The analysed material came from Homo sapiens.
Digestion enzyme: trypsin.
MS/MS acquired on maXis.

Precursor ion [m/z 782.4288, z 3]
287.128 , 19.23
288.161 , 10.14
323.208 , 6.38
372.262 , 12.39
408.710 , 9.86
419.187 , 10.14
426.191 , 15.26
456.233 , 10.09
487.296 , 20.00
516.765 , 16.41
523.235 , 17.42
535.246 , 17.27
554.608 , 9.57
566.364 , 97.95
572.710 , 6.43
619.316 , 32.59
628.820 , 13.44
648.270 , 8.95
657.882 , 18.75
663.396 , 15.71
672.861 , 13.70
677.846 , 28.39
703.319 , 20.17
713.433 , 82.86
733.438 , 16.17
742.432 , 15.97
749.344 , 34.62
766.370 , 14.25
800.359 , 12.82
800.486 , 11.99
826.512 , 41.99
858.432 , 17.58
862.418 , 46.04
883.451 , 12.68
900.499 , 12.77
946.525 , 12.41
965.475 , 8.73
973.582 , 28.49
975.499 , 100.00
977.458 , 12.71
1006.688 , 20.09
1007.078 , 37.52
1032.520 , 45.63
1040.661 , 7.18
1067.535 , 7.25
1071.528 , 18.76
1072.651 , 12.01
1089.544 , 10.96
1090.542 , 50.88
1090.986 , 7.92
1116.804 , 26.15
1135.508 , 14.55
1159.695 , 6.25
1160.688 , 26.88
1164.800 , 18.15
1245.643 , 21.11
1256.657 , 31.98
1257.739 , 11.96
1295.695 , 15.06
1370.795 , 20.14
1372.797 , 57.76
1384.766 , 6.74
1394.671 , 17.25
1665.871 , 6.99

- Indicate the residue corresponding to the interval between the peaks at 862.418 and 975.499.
  A residue mass of 113.084, that of leucine or isoleucine (L/I), matches the observed gap of 113.081.

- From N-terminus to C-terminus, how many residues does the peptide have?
  22 amino acid residues.

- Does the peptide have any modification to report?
  Yes, record carbamidomethylation on C3.

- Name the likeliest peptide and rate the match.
  PPC(+57.02)PAPELLGGPSVFLFPPKPK
Estimated confidence: confident, 99%

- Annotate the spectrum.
  y3 372.26; y5 566.36; y6 713.43; y7 826.51; y8 973.58; y8(2+) 487.30; y9 1072.65; y10 1159.70; y13 1370.80; y14(2+) 742.43; b5 523.24; b8 862.42; b9 975.50; b10 1032.52; b11 1089.54; y14-18(2+) 733.44; b11-18 1071.53; int(PPK) 323.21

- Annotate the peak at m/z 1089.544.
  At m/z 1089.544 the ion is b11, which denotes the first 11 residues (PPCPAPELLGG), charge 1+.

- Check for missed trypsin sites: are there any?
  Zero missed sites.